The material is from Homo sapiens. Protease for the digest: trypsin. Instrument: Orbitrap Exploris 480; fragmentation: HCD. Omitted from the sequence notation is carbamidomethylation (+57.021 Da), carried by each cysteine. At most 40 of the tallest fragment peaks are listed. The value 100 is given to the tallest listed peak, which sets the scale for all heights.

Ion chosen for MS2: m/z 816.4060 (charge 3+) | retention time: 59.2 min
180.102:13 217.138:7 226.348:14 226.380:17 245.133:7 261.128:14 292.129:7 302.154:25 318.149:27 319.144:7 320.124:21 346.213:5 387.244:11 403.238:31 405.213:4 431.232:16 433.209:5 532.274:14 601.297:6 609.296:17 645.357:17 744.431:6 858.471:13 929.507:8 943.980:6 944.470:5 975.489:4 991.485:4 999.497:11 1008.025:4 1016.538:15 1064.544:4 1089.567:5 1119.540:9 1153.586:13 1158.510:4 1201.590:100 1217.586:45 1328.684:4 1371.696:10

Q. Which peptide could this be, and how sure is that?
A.
* N(+0.98)GFIQSLKDDPSQSANVLGEAQK, probability 95%

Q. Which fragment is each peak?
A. b3 320.124; y6 645.357; y10 1016.538; y5 532.274; y8 858.471; b10 1119.540; y9 929.507; a3 292.129; y18 2+ 943.980; y7 744.431; b4 433.209; y3 346.213; y13 1328.684; y20 2+ 1064.544; a4 405.213

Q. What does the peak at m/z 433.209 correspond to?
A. What appears at m/z 433.209 is b4, namely the first 4 residues (NGFI), charge 1+.